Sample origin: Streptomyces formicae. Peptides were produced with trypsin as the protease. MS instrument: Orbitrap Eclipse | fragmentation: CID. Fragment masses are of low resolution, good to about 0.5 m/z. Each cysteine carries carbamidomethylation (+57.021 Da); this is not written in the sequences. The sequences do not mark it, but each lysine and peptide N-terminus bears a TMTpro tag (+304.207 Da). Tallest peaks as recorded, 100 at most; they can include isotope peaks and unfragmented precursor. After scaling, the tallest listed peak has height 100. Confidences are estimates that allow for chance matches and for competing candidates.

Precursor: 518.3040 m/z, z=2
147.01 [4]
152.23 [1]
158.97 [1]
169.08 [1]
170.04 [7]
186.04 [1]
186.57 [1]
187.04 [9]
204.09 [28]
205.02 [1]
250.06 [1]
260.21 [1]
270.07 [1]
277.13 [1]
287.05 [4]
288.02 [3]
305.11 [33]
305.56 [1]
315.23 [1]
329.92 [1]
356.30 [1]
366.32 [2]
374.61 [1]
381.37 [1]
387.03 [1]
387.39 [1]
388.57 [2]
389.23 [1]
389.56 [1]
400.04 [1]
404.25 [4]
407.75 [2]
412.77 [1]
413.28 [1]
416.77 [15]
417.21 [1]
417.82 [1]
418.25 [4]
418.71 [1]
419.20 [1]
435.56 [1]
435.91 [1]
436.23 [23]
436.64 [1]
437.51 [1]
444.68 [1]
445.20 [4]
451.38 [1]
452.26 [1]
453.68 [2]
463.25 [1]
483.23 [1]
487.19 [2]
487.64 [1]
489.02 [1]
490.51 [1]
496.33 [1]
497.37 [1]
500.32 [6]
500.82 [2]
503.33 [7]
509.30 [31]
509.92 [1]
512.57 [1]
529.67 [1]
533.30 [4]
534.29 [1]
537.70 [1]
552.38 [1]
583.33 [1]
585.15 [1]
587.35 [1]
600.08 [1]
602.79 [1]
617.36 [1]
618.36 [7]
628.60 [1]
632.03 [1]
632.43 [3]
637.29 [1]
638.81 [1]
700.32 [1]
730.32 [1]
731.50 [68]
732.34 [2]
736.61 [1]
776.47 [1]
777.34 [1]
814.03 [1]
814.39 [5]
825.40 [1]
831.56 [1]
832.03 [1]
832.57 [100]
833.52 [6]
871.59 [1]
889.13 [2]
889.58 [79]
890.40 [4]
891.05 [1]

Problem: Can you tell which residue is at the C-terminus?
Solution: Glutamine [Q].

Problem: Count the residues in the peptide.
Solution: A total of 7 residues.

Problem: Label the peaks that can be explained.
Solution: 147.01 -> y1 +Q; 204.09 -> y2 +G; 305.11 -> y3 +T; 418.25 -> y4 +I; 533.30 -> y5 +D; 632.43 -> y6 +V; 404.25 -> b1 +V; 503.33 -> b2 +V; 618.36 -> b3 +D; 731.50 -> b4 +I; 832.57 -> b5 +T; 889.58 -> b6 +G; 187.04 -> y2-NH3; 287.05 -> y3-H2O; 814.39 -> b5-H2O; 509.30 -> prec-H2O++; 534.29 -> y5 isotope; 732.34 -> b4 isotope; 833.52 -> b5 isotope; 890.40 -> b6 isotope

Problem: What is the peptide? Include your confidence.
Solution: VVDITGQ - 0.99

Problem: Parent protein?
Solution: Uncharacterized protein (KY5_6405c, A0A291QIZ3), residues 143 to 149.

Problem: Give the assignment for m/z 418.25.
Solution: The peak at m/z 418.25 is y4: the last 4 residues (ITGQ), charge 1+.